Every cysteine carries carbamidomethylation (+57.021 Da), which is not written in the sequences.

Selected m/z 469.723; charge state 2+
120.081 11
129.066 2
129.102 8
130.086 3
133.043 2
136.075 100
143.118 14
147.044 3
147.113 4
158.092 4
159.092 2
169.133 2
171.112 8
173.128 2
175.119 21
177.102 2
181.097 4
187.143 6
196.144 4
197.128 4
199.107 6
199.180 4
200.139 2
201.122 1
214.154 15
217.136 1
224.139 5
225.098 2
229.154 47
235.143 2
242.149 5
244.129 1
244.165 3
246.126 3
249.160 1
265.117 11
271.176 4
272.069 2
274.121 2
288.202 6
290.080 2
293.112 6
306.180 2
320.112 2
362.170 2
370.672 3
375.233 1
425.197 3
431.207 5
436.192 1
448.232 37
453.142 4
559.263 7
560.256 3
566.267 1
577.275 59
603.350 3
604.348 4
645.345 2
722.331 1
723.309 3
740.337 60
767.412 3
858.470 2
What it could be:
1. TPYECLR (confidence 98%)
PTMs: only the fixed ones
Calculated mass: 937.4328 Da
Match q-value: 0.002
Protein match: Uncharacterized protein (C24_LOCUS7333, A0A5S9WX28)
Protein's organism: Arabidopsis thaliana
Measured neutral mass: 937.431 Da
Order not fixed by the main ion series: T1-P2
Fragment assignments: 133.043 (imm. C(cam)) | 136.075 (imm. Y) | 158.092 (y1-NH3) | 171.112 (a2) | 175.119 (y1) | 181.097 (b2-H2O) | 199.107 (b2) | 246.126 (internal CL-CO) | 265.117 (internal YE-CO) | 271.176 (y2-NH3) | 272.069 (internal EC-H2O) | 274.121 (internal CL) | 288.202 (y2) | 290.080 (internal EC) | 293.112 (internal YE) | 362.170 (b3) | 370.672 (y5++) | 431.207 (y3-NH3) | 448.232 (y3) | 453.142 (internal YEC) | 559.263 (y4-H2O) | 577.275 (y4) | 722.331 (y5-H2O) | 723.309 (y5-NH3) | 740.337 (y5)

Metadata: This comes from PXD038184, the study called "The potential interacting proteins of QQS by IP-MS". Sample: Arabidopsis thaliana. Recorded for this sample: material: anthers; time: flower stage 12-15; extract: immunoprecipitate. The protease used was trypsin. MS2 spectra: HCD, acquired on LTQ.